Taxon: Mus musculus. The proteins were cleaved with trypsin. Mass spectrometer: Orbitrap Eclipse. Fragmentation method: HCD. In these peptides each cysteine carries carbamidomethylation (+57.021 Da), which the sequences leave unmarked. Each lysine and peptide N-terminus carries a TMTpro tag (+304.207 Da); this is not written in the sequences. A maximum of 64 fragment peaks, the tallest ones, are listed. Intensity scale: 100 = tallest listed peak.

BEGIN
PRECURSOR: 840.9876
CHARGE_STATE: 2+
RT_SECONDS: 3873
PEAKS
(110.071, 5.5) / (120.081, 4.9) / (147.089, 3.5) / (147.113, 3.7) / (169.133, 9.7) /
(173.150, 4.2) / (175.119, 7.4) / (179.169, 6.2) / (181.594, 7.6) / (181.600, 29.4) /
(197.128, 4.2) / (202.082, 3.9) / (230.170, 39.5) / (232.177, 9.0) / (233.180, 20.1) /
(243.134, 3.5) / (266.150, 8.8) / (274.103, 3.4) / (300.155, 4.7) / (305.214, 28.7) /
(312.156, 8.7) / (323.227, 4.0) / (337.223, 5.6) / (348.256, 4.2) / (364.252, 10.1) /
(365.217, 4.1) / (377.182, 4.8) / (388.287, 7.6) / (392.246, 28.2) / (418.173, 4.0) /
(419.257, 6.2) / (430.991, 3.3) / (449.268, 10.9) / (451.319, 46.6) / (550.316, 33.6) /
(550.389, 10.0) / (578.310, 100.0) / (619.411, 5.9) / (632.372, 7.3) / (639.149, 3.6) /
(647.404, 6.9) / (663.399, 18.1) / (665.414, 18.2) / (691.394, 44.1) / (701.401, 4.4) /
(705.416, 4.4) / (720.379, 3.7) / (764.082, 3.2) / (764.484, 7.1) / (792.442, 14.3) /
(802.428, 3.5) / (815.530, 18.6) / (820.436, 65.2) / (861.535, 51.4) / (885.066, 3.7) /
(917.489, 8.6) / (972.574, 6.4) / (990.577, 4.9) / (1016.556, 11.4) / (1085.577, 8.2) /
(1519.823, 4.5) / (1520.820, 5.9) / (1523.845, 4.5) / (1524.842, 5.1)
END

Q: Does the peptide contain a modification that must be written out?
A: Yes, this peptide carries formylation on S8.

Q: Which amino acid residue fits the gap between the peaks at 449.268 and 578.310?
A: The spacing of 129.042 matches glutamate (E), whose residue mass is 129.043.

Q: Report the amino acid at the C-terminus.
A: Lysine, i.e. K.

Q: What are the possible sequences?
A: SGEIEPVS(fo)VK 90%

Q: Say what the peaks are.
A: 169.13 [int(PV-CO)], 197.13 [int(PV)], 243.13 [int(EI)], 300.16 [int(GEI)], 305.21 [tag ion], 312.16 [int(PVS(fo))], 364.25 [a1], 392.25 [b1], 449.27 [b2], 451.32 [y1], 550.32 [a3], 550.39 [y2], 578.31 [b3], 647.40 [y3-H2O], 663.40 [a4], 665.41 [y3], 691.39 [b4], 764.48 [y4], 792.44 [a5], 802.43 [b5-H2O], 820.44 [b5], 861.54 [y5], 917.49 [b6], 972.57 [y6-H2O], 990.58 [y6], 1016.56 [b7]

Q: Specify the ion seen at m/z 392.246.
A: Ion b1 is the peak at m/z 392.246: the first residue (S), charge 1+.